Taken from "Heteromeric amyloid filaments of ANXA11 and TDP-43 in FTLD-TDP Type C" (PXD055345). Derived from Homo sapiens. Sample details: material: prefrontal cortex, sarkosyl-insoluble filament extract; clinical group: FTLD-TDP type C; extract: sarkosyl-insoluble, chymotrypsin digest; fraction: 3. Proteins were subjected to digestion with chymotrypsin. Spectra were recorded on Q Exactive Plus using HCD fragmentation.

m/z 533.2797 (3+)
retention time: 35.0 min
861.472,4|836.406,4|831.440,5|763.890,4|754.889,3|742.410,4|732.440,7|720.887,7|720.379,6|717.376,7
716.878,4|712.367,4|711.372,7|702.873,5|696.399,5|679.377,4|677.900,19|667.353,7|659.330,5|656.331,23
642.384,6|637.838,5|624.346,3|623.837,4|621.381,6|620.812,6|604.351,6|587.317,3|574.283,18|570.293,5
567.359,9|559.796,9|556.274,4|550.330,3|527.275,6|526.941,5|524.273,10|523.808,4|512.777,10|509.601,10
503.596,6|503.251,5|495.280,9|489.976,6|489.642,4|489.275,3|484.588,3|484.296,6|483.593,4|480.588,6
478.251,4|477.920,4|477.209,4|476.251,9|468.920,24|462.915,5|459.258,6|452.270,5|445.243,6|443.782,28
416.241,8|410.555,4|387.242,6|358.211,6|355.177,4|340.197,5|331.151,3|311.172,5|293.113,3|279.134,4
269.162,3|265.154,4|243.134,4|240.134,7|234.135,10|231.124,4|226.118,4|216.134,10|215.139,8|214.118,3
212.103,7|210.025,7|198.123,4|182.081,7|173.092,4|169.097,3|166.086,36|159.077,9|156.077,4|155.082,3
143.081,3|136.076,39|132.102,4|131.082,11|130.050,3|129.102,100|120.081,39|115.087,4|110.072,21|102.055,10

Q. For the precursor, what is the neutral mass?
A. Mass (neutral) 1596.817 Da, computed as (m/z − 1.00728) × 3.

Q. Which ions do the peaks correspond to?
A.
166.086	y1 +F
265.154	y2 +V
476.251	y4 +PN
604.351	y5 +K
732.440	y6 +K
861.472	y7 +E
512.777	y8++ +Y
570.293	y9++ +D
620.812	y10++ +T
656.331	y11++ +A
720.379	y12++ +K
480.588	y12+++
763.890	y13++ +S
509.601	y13+++
159.077	b2 +AS
358.211	b4 +KA
459.258	b5 +T
574.283	b6 +D
716.878	b13++
587.317	y5-NH3
711.372	y12-H2O++
754.889	y13-H2O++
269.162	b3-H2O
340.197	b4-H2O
556.274	b6-H2O
279.134	b6-NH3++
131.082	a2
527.275	prec-H2O+++
311.172	int PNV
102.055	imm(E)
120.081	imm(F)
136.076	imm(Y)
720.887	y12++ isotope

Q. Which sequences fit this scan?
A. {"ASKATDYEKKPNVF": "99%"}